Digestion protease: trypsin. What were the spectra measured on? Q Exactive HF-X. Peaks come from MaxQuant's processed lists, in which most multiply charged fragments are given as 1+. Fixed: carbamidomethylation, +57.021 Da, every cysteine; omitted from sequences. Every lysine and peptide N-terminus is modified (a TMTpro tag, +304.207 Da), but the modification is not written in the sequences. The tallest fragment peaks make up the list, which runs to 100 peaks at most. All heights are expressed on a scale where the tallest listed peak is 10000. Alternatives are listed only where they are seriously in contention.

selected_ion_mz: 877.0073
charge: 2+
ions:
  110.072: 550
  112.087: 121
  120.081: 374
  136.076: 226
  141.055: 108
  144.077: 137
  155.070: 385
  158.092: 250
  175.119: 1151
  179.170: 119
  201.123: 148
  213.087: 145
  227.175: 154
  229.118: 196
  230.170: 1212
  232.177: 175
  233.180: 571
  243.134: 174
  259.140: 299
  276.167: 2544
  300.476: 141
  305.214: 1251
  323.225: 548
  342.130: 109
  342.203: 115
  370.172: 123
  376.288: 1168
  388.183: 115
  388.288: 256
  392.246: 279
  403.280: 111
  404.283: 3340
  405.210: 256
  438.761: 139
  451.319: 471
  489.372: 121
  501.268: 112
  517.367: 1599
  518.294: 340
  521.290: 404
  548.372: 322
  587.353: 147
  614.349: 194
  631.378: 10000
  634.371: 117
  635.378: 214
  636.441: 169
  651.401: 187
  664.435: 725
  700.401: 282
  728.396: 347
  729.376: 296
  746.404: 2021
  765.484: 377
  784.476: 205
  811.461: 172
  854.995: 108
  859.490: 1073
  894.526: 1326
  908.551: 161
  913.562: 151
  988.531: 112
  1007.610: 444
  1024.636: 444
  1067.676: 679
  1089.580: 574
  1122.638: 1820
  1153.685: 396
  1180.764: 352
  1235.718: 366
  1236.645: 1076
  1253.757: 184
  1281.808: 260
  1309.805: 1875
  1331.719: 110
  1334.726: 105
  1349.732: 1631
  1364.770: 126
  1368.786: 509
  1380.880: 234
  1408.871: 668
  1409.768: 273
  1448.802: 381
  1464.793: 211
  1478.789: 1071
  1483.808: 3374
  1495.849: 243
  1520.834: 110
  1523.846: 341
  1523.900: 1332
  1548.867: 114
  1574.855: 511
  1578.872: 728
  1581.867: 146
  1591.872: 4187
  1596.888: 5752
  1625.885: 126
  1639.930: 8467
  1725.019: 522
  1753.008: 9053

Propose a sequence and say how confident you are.
VIFTELN(deam)LLETR
Certainty: confident
Runners-up: none

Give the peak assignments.
112.087 is imm. R-NH3, 120.081 is imm. F, 158.092 is y1-NH3, 175.119 is y1, 201.123 is internal LN(deam)-CO, 227.175 is internal LL, 229.118 is internal LN(deam), 243.134 is internal EL, 259.140 is y2-NH3, 276.167 is y2, 305.214 is cleaved tag, 342.203 is internal LN(deam)L, 376.288 is a1, 388.183 is y3-NH3, 404.283 is b1, 405.210 is y3, 489.372 is a2, 501.268 is y4-NH3, 517.367 is b2, 518.294 is y4, 614.349 is y5-NH3, 631.378 is y5, 636.441 is a3, 664.435 is b3, 728.396 is y6-H2O, 729.376 is y6-NH3, 746.404 is y6, 765.484 is b4, 859.490 is y7, 894.526 is b5, 988.531 is y8, 1007.610 is b6, 1089.580 is y9, 1122.638 is b7, 1235.718 is b8, 1236.645 is y10, 1331.719 is y11-H2O, 1349.732 is y11, 1753.008 is precursor

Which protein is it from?
Alpha-2-HS-glycoprotein (AHSG, A0A9F2WAQ5), residues 73 to 84.